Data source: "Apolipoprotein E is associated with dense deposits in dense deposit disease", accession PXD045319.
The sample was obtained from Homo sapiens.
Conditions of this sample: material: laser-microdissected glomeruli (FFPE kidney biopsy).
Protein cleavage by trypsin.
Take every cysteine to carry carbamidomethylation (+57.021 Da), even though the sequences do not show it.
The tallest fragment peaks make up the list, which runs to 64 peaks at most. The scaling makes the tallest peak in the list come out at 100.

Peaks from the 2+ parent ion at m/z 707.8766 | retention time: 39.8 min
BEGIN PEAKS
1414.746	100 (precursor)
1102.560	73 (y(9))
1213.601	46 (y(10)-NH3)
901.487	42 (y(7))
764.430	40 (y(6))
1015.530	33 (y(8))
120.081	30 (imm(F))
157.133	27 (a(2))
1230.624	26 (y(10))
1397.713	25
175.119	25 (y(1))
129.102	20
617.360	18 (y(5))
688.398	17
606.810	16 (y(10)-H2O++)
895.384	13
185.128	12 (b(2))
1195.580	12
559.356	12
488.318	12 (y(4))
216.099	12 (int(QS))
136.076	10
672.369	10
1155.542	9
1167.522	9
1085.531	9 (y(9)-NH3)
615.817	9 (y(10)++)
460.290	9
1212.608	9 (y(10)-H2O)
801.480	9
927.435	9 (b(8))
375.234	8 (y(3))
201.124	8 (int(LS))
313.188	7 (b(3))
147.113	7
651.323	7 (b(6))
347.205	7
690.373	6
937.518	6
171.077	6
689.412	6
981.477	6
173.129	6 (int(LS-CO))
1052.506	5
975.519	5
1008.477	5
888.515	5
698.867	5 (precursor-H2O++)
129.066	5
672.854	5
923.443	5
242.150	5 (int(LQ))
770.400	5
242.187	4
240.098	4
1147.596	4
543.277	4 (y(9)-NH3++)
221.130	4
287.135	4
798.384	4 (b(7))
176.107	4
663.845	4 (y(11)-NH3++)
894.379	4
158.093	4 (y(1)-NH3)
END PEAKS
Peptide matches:
- ALQSNHFELSLR	0.99
Modifications: none; Formula: C62H99N19O19; Precursor error: +1.5 ppm; Backbone bonds with an ion: 9 of 11; Source protein: Agrin (AGRN, O00468); Location: 1910-1921; Order not fixed by the main ion series: A1-L2, S10-L11